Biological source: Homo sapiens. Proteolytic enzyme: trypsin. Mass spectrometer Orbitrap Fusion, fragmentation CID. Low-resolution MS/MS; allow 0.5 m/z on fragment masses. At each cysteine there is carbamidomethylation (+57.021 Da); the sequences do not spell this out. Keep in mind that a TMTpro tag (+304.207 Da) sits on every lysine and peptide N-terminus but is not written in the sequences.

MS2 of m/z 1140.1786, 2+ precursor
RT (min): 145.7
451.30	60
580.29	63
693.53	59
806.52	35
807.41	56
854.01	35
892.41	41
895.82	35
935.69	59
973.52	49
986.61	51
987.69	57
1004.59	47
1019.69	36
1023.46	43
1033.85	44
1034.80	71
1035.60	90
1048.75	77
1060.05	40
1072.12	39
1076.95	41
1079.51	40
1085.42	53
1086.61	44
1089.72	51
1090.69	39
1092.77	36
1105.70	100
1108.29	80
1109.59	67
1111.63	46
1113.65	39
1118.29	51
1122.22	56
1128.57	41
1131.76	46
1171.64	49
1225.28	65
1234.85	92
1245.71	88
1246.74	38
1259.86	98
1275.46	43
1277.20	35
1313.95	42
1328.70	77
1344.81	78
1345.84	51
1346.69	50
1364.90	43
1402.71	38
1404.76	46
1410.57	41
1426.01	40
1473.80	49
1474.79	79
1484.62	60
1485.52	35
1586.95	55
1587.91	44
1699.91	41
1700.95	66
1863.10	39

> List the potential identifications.
LTVQEEQIVELIEK
Conf.: 99%

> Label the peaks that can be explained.
451.30 y(1) | 580.29 y(2) | 693.53 y(3) | 806.52 y(4) | 935.69 y(5) | 986.61 b(6)-H2O | 1004.59 b(6) | 1034.80 y(6) | 1245.71 b(8) | 1246.74 b(8) M+1 | 1344.81 b(9) | 1345.84 b(9) M+1 | 1404.76 y(9) | 1473.80 b(10) | 1586.95 b(11) | 1587.91 b(11) M+1 | 1699.91 b(12)

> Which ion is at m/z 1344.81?
It is b(9) at m/z 1344.81: the first 9 residues (LTVQEEQIV), charge 1+.

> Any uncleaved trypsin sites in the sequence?
No, none.

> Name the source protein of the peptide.
Kinesin-like protein KIF11 (KIF11, P52732), residues 412 to 425.

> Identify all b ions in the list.
b6, b8, b9, b10, b11 and b12.